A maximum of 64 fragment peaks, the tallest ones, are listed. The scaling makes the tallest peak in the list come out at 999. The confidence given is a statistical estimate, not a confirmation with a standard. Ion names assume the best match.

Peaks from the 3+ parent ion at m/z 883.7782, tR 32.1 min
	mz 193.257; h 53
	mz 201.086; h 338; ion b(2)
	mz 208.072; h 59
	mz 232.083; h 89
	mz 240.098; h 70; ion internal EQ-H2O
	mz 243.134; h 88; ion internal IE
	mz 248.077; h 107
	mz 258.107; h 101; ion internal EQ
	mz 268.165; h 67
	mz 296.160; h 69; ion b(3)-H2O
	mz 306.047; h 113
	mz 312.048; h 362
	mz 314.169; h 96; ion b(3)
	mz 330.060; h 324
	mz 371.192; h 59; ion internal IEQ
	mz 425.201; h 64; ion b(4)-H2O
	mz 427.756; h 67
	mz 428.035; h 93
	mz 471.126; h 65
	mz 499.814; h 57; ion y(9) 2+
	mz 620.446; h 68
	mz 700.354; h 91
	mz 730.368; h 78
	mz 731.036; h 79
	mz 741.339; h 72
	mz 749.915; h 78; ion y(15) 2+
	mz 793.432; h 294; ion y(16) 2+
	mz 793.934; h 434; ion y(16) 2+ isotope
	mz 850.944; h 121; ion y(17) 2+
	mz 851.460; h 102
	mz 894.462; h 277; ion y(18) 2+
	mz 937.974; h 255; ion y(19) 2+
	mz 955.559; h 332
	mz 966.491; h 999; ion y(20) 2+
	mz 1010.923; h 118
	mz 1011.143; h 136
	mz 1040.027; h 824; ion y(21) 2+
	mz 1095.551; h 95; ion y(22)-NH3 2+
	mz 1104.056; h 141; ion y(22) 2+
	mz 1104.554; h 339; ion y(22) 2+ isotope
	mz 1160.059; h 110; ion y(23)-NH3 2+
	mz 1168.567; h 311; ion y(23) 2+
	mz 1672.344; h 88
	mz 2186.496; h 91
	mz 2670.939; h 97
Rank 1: EAIEQFGSSDSGASLGDILGAALRER
How sure: fairly confident, 90%
Mods: none; Formula: C111H181N33O42; Calculated monoisotopic mass: 2648.3042 Da; Precursor mass error: +3.2 ppm; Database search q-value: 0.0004; Protein's organism: Caulobacter vibrioides; Neutral mass: 2648.313 Da; Order not shown by the fragments: E1-A2, G12-D17, I18-R26

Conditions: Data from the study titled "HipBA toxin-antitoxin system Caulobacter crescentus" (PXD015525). The material is from Caulobacter vibrioides NA1000. Conditions of this sample: strain: NA1000; material: cells; genotype: wild type; time: exponential phase; medium: PYE; extract: SCX fraction, IMAC phosphopeptide enrichment. Enzyme used for proteolysis: trypsin. Acquired on Q Exactive with HCD.